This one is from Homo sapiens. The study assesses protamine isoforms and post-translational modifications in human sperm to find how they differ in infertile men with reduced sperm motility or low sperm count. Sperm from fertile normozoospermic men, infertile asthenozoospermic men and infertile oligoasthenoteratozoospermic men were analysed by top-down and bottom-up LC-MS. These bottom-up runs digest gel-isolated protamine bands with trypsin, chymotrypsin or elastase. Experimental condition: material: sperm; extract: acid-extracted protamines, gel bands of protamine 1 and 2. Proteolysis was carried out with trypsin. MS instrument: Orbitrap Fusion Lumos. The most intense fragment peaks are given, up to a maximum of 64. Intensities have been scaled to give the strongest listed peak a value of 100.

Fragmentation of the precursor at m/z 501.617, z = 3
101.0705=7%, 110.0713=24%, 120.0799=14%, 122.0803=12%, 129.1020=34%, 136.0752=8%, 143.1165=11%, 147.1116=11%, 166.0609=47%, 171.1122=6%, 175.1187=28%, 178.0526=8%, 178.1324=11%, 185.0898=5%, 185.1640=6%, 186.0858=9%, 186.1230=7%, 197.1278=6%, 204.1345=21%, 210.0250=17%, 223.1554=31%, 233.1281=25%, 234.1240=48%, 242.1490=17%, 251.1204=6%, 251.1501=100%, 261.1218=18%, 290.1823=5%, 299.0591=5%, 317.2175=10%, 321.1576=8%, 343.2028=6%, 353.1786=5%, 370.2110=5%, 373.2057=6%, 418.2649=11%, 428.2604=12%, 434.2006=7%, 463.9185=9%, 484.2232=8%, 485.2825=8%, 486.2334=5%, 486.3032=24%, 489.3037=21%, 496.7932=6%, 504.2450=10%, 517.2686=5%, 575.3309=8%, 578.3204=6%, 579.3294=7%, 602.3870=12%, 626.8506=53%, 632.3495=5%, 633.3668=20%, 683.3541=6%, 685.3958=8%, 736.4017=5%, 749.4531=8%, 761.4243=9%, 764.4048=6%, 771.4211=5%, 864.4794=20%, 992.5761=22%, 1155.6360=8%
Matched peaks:
  147.1116 y1
  204.1345 y2
  317.2175 y3
  418.2649 y4
  489.3037 y5
  602.3870 y6
  749.4531 y7
  864.4794 y8
  992.5761 y9
  496.7932 y9(2+)
  1155.6360 y10
  578.3204 y10(2+)
  626.8506 y11(2+)
  463.9185 y12(3+)
  251.1501 b2
  129.1020 y1-H2O
  186.1230 y2-H2O
  223.1554 a2
  143.1165 internal-LG-CO
  171.1122 internal-LG
  233.1281 internal-PY-CO
  261.1218 internal-PY
  504.2450 internal-PYKD
  110.0713 imm(H)
  120.0799 imm(F)
  136.0752 imm(Y)
Sequence: LHPYKDFIATLGK (99%)
Modified residues: none
Theoretical neutral mass: 1501.8293 Da
Cleavages seen: 12 of 12
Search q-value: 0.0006
Protein match: Prostatic acid phosphatase (ACP3, P15309)
Protein's organism: Homo sapiens
Observed mass: 1501.829 Da
Order taken from the database: none